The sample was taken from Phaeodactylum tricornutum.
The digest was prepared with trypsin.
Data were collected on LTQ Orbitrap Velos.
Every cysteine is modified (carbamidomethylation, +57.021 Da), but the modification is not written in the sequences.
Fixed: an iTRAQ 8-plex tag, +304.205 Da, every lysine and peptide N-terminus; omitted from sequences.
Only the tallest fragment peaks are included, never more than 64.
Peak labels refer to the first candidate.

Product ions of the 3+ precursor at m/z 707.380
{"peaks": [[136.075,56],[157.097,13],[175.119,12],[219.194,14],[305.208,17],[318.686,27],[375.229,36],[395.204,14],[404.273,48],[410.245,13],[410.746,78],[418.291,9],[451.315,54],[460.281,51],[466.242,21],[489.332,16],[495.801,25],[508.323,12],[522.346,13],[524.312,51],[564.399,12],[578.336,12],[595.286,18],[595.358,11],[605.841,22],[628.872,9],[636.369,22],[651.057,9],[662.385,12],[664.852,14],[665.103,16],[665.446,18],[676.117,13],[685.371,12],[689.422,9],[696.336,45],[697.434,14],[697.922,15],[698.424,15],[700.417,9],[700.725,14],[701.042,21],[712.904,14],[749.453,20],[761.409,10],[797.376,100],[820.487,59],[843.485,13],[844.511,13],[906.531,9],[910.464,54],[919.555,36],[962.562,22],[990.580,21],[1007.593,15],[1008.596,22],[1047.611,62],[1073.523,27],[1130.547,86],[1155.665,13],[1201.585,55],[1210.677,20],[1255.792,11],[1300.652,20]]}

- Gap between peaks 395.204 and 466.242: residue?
  Subtraction gives 71.038, which matches the residue mass of alanine (A) (71.037).

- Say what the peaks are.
  y1 +R 175.119; y3 +GY 395.204; y4 +A 466.242; y5 +E 595.286; y6 +T 696.336; y7 +T 797.376; y8 +L 910.464; y9 +Y 1073.523; y10 +G 1130.547; y11 +A 1201.585; y12 +V 1300.652; b1 +I 418.291; b2 +A 489.332; b3 +M[+15.9949] 636.369; b4 +L 749.453; b5 +A 820.487; b6 +V 919.555; b7 +A 990.580; b8 +G 1047.611; b9 +Y 1210.677; Y immonium 136.075

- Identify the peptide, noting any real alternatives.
  IAM[+15.9949]LAVAGYLTTEAGYR - 99%

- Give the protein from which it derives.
  Protein fucoxanthin chlorophyll a/c protein (PTTT1_LOCUS50574, A0A8J9X892), residues 74 to 90.

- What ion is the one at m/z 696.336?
  Ion: y6. m/z: 696.336. Corresponds to the last 6 residues (TEAGYR), charge 1+.